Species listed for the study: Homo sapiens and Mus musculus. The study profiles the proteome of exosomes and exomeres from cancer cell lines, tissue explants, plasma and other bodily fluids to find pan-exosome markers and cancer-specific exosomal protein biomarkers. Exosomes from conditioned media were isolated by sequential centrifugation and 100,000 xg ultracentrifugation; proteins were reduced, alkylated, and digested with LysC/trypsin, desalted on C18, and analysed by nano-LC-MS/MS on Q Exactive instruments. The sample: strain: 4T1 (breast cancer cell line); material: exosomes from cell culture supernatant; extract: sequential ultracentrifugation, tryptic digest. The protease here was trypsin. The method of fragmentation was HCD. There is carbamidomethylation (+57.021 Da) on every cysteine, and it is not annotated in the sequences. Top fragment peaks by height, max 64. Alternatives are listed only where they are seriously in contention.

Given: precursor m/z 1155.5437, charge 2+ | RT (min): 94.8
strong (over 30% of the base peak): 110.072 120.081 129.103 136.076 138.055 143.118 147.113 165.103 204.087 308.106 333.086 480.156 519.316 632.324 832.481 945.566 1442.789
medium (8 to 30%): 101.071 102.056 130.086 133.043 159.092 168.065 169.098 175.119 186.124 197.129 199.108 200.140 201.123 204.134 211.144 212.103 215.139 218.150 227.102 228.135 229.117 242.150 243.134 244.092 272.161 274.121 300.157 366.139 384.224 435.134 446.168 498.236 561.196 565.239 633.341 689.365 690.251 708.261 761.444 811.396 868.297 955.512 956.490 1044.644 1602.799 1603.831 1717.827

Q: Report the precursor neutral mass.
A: 2309.073 Da, obtained as 2 × (m/z − 1.00728).

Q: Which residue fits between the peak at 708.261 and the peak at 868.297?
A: The spacing of 160.036 matches cysteine (C) with carbamidomethylation, whose residue mass is 160.031.

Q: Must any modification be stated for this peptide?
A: No modifications to list.

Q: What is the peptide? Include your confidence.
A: FCGDLDCPDWVLAEISTLAK
ID confidence: almost certain

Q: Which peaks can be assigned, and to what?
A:
E immonium	102.056
F immonium	120.081
y1-18	129.103
y1-17	130.086
C(cam) immonium	133.043
y1	147.113
W immonium	159.092
y2-18	200.140
y2-17	201.123
y2	218.150
b2	308.106
int. CGD	333.086
int. CGDL	446.168
b4	480.156
int. PDWV	498.236
y5	519.316
b6-18	690.251
b6	708.261
y7	761.444
y8	832.481
b7	868.297
y9	945.566
y10	1044.644
y13	1442.789
y14	1602.799
y15	1717.827

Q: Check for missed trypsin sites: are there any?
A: There are none.

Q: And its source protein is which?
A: COMM domain-containing protein 4 (COMMD4, Q9H0A8, Homo sapiens), residues 5 to 24 (other genes whose proteins hold it: 1).

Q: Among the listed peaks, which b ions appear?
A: b2, b4, b6 and b7.

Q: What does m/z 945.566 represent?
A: You are looking at y9 at m/z 945.566, which corresponds to the last 9 residues (LAEISTLAK), charge 1+.